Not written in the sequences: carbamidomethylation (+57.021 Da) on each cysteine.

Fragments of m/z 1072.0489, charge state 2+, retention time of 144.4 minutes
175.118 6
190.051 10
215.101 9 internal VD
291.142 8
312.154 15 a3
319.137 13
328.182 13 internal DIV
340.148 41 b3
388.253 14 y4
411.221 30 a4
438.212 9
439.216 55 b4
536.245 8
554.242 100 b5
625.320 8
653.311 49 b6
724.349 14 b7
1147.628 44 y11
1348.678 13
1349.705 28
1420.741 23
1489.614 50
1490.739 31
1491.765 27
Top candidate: (-17.03)-QDIVDVAASNPDFSTLVAAVK - 0.90
Chemical formula: C95H151N23O33
Monoisotopic mass: 2142.0845 Da
Precursor mass error: -0.6 ppm
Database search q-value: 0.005
Neutral mass: 2142.083 Da

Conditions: The proteins had been digested by trypsin. The data come from Q Exactive.